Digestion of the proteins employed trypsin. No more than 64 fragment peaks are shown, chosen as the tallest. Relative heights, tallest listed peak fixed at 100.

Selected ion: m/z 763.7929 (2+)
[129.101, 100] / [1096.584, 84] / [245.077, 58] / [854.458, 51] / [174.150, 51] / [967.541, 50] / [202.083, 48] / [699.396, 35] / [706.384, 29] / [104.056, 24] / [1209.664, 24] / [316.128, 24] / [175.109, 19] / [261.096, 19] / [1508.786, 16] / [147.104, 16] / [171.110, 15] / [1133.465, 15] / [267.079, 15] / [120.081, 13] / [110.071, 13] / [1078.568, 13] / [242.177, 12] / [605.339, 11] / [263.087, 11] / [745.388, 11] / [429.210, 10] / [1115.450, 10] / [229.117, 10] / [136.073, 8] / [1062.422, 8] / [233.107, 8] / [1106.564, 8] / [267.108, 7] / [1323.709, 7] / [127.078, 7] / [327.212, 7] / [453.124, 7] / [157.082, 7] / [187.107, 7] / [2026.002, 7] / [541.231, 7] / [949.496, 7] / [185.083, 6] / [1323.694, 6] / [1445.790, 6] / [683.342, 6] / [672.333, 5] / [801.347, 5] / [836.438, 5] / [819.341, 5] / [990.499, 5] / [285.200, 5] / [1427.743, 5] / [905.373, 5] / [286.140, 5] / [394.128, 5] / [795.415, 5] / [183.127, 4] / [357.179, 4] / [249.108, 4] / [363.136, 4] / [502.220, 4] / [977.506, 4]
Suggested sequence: DIGSESTEDQAMED
Conf.: 0.90
Not ruled out: -
Mods: none
Formula: C58H91N15O31S
Calculated mass: 1525.5726 Da
Precursor error: -0.9 ppm
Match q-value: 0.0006
Precursor neutral mass: 1525.571 Da
Cleavage: one end was not made by the enzyme
Stretches of unproven order: D1-I2, S4-E5, S6-E8, D9-Q10, E13-D14
Annotation: {"b2": 229.117, "y2-H2O": 245.077, "y2": 263.087, "b3": 286.140, "y3": 394.128, "b5": 502.220, "b8": 819.341, "b10": 1062.422, "b11-H2O": 1115.450, "b11": 1133.465}